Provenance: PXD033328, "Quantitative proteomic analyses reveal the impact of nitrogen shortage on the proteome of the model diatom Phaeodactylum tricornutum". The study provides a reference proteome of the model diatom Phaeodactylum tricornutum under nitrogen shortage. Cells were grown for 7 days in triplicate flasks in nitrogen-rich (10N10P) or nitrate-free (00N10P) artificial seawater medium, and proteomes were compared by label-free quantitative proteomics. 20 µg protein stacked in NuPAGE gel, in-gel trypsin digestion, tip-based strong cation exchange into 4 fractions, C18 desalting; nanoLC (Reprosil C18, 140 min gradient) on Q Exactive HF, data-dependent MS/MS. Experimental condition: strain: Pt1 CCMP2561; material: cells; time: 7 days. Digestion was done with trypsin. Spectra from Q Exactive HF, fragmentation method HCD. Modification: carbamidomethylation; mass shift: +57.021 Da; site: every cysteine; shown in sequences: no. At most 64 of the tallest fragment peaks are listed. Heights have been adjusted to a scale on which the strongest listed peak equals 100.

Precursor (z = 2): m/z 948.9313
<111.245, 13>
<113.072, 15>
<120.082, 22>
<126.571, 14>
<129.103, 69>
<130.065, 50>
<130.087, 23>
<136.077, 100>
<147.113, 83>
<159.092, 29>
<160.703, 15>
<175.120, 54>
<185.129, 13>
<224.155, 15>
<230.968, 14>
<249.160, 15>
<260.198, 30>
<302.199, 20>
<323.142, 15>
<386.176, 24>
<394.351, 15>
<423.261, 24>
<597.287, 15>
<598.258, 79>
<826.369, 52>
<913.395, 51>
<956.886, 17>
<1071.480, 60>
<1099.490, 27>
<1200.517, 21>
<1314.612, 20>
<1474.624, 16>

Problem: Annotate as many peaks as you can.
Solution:
mz,ion
129.103,y_1-H2O
130.087,y_1-NH3
136.077,Imm-Y
147.113,y_1
159.092,Imm-W
260.198,y_2
386.176,b_3
423.261,y_3
598.258,b_5
826.369,b_7
913.395,b_8
1071.480,y_8
1099.490,b_9
1200.517,b_10
1474.624,b_12

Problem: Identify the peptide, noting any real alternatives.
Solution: NDRPDIDSWTNCYIK (confidence 99%)

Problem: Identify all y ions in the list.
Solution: y1, y2, y3 and y8.

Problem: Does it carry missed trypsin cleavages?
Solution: None present.

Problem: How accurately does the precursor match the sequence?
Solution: That is an error of +0.4 ppm, since the calculated m/z is 948.9309.